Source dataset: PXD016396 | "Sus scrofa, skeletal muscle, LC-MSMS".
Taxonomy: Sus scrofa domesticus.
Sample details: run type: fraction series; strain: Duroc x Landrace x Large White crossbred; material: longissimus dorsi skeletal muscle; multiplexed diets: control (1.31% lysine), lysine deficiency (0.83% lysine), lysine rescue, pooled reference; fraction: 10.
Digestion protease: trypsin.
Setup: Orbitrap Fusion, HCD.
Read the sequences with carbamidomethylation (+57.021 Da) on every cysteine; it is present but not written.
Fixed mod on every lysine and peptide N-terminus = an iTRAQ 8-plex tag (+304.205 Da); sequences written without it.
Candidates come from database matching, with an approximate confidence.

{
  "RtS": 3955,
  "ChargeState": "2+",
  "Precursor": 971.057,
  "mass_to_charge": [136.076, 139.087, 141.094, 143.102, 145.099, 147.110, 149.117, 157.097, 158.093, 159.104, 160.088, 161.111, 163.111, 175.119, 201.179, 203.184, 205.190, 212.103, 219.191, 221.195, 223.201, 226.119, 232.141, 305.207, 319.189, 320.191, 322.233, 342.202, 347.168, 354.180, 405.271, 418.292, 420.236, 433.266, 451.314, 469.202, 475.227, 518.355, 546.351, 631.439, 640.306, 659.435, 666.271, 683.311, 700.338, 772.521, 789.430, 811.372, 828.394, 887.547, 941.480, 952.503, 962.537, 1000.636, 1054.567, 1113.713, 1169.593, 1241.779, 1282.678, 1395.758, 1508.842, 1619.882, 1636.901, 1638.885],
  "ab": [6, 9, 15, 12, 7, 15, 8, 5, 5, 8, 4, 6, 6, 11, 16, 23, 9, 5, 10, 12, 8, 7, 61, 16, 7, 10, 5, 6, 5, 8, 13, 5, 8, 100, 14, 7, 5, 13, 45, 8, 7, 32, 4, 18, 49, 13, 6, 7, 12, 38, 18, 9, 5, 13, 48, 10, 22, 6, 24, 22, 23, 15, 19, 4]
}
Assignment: QLLLDILQPQQN(+0.98)GR (0.99)
Elemental formula: C78[13C]7H145N24[15N]O26; Calculated mass: 1940.0998 Da; Matched intensity: 68%; Observed mass: 1940.099 Da; Order taken from the database: P9-Q10
Explained peaks:
mz,ion
175.119,y1
232.141,y2
347.168,y3
475.227,y4
700.338,y6
828.394,y7
941.480,y8
1054.567,y9
1169.593,y10
1282.678,y11
1395.758,y12
1508.842,y13
433.266,b1
546.351,b2
659.435,b3
772.521,b4
887.547,b5
1000.636,b6
1113.713,b7
1241.779,b8
158.093,y1-NH3
683.311,y6-NH3
811.372,y7-NH3
405.271,a1
518.355,a2
631.439,a3
962.537,precursor-NH3²⁺
226.119,int QP
342.202,int LLD
354.180,int QPQ
469.202,int PQQN(+0.98)